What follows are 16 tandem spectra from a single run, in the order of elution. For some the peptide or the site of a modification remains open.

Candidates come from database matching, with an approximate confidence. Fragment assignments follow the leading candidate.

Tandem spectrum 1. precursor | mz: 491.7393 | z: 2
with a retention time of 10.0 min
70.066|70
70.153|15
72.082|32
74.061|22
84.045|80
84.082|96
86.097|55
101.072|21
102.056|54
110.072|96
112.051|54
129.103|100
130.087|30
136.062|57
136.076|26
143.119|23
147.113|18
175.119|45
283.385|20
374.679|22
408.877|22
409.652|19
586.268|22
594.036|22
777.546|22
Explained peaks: no ion series assigned
Leading candidate: not identified
Measured neutral mass: 981.464 Da

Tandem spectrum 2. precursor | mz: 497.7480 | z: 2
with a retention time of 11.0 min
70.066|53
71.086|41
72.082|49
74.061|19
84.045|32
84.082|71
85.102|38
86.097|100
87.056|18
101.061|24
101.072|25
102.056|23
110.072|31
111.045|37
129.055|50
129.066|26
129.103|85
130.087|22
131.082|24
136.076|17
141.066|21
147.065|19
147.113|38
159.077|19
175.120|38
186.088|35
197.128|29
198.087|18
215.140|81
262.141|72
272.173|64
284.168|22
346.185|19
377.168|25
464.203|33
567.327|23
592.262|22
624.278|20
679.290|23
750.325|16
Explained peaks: no ion series assigned
Leading candidate: unassigned
Measured neutral mass: 993.481 Da

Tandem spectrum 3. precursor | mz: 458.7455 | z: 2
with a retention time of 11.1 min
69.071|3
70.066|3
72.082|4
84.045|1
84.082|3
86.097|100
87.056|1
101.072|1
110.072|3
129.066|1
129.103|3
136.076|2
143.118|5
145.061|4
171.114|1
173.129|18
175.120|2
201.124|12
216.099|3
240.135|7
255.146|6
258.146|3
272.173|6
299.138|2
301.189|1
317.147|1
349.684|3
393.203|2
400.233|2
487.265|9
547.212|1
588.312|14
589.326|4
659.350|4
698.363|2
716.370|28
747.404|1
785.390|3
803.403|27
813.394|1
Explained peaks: 175.120 y1 +R, 272.173 y2 +P, 400.233 y3 +Q, 487.265 y4 +S, 588.312 y5 +T, 659.350 y6 +A, 716.370 y7 +G, 803.403 y8 +S, 201.124 b2 +IS, 258.146 b3 +G, 255.146 y2-NH3, 698.363 y7-H2O, 349.684 y7-H2O 2+, 785.390 y8-H2O, 393.203 y8-H2O 2+, 240.135 b3-H2O, 173.129 a2, 129.066 internal-GA, 145.061 internal-SG, 216.099 internal-SQ, 299.138 internal-TSQ-H2O, 317.147 internal-TSQ, 70.066 P immonium, 84.045 Q-NH3 immonium, 86.097 L/I immonium, 101.072 Q immonium
Leading candidate: ISGATSQPR
Posterior probability: 90%
Mods: none | Measured neutral mass: 915.476 Da

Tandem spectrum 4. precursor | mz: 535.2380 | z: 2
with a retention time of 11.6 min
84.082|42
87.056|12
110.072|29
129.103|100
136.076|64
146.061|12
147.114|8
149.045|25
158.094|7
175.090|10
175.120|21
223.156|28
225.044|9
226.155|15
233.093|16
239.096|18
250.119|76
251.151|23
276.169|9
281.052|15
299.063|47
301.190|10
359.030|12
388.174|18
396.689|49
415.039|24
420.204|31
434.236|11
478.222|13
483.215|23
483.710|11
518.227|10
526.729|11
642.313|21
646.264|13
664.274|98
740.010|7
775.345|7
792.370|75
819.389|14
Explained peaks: 175.120 y1 +R, 420.204 y3 +MN, 664.274 y5 +ED, 792.370 y6 +K, 396.689 y6 2+, 478.222 y7 2+ +Y, 158.094 y1-NH3, 646.264 y5-H2O, 775.345 y6-NH3, 388.174 y6-NH3 2+, 518.227 b4-NH3, 87.056 a1, 250.119 a2, 526.729 parent-NH3 2+, 84.082 K-NH3 immonium, 136.076 Y immonium
Leading candidate: NYKEDMNR
Posterior probability: 90%
Mods: none | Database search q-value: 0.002 | Measured neutral mass: 1068.461 Da

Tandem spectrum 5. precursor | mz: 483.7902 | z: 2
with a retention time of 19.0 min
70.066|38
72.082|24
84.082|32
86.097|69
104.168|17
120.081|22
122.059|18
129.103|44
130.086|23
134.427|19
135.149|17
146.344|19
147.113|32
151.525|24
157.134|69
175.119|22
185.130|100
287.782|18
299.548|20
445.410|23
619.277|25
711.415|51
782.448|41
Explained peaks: 175.119 y1 +R, 711.415 y6, 782.448 y7 +A, 185.130 b2 +AL, 157.134 a2, 70.066 P immonium, 86.097 L/I immonium
Leading candidate: ALALQPTPR
Posterior probability: 50%
Alternative assignments: other (50%)
Measured neutral mass: 965.566 Da

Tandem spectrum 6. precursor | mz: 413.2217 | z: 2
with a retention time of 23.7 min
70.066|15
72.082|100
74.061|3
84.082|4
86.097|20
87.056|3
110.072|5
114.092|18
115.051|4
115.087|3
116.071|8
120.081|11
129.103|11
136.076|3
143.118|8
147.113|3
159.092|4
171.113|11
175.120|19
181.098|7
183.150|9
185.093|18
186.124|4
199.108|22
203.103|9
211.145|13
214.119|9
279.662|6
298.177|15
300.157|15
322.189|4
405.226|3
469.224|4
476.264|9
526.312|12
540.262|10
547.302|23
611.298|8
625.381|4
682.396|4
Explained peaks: no ion series assigned
Leading candidate: unknown
Measured neutral mass: 824.429 Da

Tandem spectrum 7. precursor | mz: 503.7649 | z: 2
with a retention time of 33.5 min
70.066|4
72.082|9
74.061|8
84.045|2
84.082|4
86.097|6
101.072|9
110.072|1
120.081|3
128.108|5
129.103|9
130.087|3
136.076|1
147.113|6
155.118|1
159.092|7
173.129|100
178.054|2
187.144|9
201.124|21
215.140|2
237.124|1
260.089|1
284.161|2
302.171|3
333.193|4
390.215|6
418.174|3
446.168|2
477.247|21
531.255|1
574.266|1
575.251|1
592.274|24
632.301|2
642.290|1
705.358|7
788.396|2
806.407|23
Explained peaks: no ion series assigned
Leading candidate: unassigned
Measured neutral mass: 1005.515 Da

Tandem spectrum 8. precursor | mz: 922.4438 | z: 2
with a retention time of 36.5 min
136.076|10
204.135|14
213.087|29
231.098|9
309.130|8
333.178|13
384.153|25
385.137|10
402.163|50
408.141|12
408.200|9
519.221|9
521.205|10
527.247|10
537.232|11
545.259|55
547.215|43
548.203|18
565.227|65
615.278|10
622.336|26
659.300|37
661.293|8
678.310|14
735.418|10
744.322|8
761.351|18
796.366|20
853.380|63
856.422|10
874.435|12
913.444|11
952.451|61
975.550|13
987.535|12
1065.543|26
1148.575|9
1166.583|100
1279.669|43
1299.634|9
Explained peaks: no ion series assigned
Leading candidate: not identified
Measured neutral mass: 1842.873 Da

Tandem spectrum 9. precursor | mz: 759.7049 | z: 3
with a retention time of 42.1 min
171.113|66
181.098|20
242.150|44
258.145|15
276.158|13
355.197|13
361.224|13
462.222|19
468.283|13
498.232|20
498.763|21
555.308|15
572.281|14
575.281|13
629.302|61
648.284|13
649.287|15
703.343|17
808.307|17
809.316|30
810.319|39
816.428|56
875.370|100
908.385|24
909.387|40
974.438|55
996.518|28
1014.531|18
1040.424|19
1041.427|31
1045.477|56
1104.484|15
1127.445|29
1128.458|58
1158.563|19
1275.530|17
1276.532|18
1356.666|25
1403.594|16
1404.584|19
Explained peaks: no ion series assigned
Leading candidate: no peptide assigned
Measured neutral mass: 2276.093 Da

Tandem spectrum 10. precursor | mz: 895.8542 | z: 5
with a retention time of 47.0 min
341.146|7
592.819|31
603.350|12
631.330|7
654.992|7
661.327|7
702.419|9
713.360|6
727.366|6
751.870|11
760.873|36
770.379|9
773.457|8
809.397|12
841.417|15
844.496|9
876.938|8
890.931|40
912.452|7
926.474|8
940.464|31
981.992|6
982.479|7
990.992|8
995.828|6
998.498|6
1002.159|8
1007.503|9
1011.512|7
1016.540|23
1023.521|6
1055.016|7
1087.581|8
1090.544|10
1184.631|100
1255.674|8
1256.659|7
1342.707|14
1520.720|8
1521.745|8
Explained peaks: no ion series assigned
Leading candidate: unidentified
Measured neutral mass: 4474.235 Da

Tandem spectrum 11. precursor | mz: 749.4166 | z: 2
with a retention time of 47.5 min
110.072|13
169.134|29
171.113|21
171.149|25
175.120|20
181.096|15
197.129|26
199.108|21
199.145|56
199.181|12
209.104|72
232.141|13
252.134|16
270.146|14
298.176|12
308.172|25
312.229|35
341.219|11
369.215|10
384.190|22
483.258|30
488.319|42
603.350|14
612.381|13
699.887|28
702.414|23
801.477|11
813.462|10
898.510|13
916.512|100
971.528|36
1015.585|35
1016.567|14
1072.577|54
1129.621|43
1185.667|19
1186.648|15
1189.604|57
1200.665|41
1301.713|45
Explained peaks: no ion series assigned
Leading candidate: no reliable match
Measured neutral mass: 1496.819 Da

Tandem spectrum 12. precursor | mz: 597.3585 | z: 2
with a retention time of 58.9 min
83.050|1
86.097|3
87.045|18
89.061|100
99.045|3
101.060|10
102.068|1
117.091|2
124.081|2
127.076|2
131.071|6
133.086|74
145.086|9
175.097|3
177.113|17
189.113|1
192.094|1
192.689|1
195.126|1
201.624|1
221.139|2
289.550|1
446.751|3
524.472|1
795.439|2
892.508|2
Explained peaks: no ion series assigned
Leading candidate: not identified
Measured neutral mass: 1192.702 Da

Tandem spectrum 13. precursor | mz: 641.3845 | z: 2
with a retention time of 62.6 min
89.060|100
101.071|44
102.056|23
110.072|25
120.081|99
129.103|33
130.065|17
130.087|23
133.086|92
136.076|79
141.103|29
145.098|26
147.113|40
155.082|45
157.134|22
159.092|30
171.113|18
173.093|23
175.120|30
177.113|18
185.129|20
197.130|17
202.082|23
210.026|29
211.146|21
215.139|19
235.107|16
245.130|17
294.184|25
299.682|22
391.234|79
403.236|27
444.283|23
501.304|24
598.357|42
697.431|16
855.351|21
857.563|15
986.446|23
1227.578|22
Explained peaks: no ion series assigned
Leading candidate: no confident match
Measured neutral mass: 1280.754 Da
Some peaks fit a peptide that may have been co-isolated: EIEDRDDIIQYALDVATPGPLSK (4+, m/z 640.33): 147.113 y1, 444.283 y4, 501.304 y5, 598.357 y6, 986.446 b8, 1227.578 b10

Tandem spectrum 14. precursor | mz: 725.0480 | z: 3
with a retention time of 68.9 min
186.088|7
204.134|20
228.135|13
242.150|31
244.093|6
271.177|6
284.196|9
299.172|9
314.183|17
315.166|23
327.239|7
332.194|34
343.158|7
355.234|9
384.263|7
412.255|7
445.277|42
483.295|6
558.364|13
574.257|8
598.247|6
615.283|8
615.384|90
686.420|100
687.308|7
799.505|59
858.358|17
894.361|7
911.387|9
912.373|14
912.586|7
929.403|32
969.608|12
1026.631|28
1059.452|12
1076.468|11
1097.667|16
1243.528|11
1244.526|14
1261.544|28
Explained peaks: no ion series assigned
Leading candidate: unassigned
Measured neutral mass: 2172.122 Da

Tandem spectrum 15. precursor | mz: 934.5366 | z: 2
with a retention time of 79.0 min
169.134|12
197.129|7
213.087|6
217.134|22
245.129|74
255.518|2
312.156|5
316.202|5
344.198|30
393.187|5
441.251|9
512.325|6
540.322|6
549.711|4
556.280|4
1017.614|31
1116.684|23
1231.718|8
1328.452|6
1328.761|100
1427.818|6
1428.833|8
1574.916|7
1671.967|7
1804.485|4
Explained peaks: no ion series assigned
Leading candidate: unassigned
Measured neutral mass: 1867.059 Da

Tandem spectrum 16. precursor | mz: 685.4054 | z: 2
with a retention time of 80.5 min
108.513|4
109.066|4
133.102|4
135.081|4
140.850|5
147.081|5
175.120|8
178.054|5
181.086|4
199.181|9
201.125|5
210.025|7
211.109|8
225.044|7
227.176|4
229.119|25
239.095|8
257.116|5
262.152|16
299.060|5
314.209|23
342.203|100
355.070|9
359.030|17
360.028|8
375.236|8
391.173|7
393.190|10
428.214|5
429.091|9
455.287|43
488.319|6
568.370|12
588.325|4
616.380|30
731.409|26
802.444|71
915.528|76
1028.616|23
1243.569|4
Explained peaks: no ion series assigned
Leading candidate: unidentified
Measured neutral mass: 1368.796 Da

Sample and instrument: The material is from Fusarium graminearum. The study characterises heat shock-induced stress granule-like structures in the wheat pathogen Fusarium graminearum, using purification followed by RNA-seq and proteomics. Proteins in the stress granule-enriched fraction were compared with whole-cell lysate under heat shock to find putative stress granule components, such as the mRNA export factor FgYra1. Experimental condition: extract: stress granule-enriched fraction. Protein digestion was performed with trypsin. These spectra were measured on Q Exactive.